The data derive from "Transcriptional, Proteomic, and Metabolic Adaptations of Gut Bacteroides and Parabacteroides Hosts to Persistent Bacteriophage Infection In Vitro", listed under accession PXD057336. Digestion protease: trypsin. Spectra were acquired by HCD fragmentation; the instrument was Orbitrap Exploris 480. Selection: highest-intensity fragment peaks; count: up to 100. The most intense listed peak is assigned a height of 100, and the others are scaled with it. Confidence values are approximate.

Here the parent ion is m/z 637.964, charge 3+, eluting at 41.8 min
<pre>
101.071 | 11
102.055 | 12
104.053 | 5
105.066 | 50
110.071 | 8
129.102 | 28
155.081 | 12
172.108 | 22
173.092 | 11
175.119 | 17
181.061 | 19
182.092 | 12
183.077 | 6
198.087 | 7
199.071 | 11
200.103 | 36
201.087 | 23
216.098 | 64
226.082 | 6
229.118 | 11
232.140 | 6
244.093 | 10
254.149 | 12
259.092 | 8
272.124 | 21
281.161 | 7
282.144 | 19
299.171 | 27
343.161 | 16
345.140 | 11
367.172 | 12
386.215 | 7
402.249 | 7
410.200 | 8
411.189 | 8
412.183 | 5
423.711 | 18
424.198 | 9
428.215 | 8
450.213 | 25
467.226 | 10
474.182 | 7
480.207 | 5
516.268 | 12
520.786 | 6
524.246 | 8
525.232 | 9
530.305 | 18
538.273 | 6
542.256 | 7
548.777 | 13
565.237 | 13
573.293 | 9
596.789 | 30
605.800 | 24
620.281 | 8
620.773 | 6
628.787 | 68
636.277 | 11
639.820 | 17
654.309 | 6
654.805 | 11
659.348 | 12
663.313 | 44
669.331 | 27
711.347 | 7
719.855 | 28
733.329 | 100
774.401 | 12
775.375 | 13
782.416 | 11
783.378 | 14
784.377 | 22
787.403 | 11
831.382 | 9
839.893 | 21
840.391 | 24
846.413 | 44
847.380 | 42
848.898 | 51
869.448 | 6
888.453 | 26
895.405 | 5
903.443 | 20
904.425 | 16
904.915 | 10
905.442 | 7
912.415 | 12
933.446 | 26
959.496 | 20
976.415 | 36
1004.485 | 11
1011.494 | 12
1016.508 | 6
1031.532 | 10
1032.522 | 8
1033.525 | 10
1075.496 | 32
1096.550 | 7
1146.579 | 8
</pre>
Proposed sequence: SQEEIDNHATQEGAGIGR
Confidence: 99%
Mods: none; Formula: C76H122N26O32; Calculated monoisotopic mass: 1910.8718 Da; Matched intensity: 33%; Precursor neutral mass: 1910.870 Da; Residues the ladder does not order: S1-Q2, G13-A14, G15-I16
Labelled peaks:
* 101.071 = imm(Q)
* 102.055 = imm(E)
* 110.071 = imm(H)
* 175.119 = y1
* 198.087 = b2-H2O
* 199.071 = b2-NH3
* 216.098 = b2
* 232.140 = y2
* 343.161 = int. IDN
* 345.140 = b3
* 402.249 = y4
* 474.182 = b4
* 530.305 = y6
* 548.777 = y11^2
* 596.789 = y12-H2O^2
* 605.800 = y12^2
* 654.309 = y13-H2O^2
* 654.805 = y13-NH3^2
* 659.348 = y7
* 663.313 = y13^2
* 711.347 = y14-NH3^2
* 719.855 = y14^2
* 775.375 = y15-H2O^2
* 784.377 = y15^2
* 787.403 = y8
* 839.893 = y16-H2O^2
* 840.391 = y16-NH3^2
* 848.898 = y16^2
* 888.453 = y9
* 959.496 = y10
* 1096.550 = y11
Probable co-eluting peptide: QAVENPADGAM[+15.9949]R, charge 2, m/z 637.79; its peaks: b2 200.103, b3 299.171, b4 428.215, y4 450.213, b5 542.256, y5 565.237, y6 636.277, y7 733.329, y9 976.415